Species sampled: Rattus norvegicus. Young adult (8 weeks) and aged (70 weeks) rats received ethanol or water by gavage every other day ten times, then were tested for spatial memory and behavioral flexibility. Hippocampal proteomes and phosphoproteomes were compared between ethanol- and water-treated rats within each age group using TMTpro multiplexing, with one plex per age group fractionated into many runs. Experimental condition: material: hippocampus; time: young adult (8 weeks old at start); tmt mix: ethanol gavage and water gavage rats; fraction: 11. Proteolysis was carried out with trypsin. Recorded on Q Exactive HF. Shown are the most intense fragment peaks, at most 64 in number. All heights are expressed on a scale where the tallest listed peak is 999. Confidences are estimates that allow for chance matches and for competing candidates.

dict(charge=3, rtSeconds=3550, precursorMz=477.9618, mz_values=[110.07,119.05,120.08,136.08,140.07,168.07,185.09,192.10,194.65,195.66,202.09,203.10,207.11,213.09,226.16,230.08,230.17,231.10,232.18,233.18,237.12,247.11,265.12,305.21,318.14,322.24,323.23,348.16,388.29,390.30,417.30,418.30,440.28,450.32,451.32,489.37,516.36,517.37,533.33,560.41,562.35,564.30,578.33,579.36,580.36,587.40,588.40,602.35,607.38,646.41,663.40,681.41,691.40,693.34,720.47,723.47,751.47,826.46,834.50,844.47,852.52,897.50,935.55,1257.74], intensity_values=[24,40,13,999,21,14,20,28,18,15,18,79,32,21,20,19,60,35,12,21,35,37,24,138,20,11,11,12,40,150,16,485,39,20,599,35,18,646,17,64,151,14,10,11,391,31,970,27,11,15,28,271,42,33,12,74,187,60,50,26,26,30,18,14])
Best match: (tmtpro)-IVAYTEK(tmtpro) [99%]
Mass error: +0.4 ppm
Share of listed intensity explained: 88%
Protein match: Protein disulfide-isomerase A3 (Pdia3, P11598)
Organism: Rattus norvegicus
Neutral mass: 1430.864 Da
Fragment annotation: 451.32 [y1], 226.16 [y1++], 580.36 [y2], 681.41 [y3], 844.47 [y4], 418.30 [b1], 517.37 [b2], 588.40 [b3], 751.47 [b4], 852.52 [b5], 562.35 [y2-H2O], 663.40 [y3-H2O], 826.46 [y4-H2O], 897.50 [y5-H2O], 834.50 [b5-H2O], 390.30 [a1], 489.37 [a2], 560.41 [a3], 723.47 [a4], 203.10 [int(TE-CO)], 213.09 [int(TE-H2O)], 231.10 [int(TE)], 237.12 [int(YT-CO)], 247.11 [int(YT-H2O)], 265.12 [int(YT)], 136.08 [imm(Y)], 305.21 [cleaved tag]